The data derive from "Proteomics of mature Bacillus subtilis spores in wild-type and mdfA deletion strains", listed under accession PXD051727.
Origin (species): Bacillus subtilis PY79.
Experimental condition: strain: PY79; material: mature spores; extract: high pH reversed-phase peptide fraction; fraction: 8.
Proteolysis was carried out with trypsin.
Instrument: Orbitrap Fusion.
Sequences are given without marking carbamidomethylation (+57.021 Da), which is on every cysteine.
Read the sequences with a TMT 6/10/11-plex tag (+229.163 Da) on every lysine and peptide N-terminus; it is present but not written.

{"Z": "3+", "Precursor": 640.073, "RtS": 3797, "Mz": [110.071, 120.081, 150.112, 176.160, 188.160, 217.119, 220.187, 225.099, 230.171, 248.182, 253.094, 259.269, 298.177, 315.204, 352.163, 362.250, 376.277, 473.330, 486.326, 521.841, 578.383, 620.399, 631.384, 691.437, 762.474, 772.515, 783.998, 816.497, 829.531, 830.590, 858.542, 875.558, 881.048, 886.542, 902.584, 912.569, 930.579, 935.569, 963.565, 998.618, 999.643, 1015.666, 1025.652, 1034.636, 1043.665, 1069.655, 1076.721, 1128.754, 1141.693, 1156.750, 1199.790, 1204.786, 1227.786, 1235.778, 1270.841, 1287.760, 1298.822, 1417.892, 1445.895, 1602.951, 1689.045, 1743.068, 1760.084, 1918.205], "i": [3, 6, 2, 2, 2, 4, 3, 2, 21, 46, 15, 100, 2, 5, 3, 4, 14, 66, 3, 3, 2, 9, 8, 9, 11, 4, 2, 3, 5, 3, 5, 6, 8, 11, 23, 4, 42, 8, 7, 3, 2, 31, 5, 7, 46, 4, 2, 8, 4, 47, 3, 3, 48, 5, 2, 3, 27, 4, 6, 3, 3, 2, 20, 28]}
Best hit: GKQGTILAAFPK
Confidence: 99%
Modified residues: only the fixed ones | Chemical formula: C81[13C]12H155N18[15N]3O21 | Bond coverage: 9 of 11 | Protein match: Large ribosomal subunit protein uL24 (rplX, P0CI78) | Position in protein: 18-29 | Order not fixed by the main ion series: G1-Q3
Fragment annotation: 120.08: Imm-F; 230.17: intact tag; 376.28: y1; 473.33: y2; 486.33: int KQ; 620.40: y3; 691.44: y4; 762.47: y5; 772.52: b3; 829.53: b4; 875.56: y6; 902.58: a5; 912.57: b5-H2O; 930.58: b5; 1015.67: a6; 1025.65: b6-H2O; 1043.67: b6; 1128.75: a7; 1156.75: b7; 1199.79: a8; 1227.79: b8; 1298.82: b9; 1417.89: a10; 1445.90: b10; 1918.21: p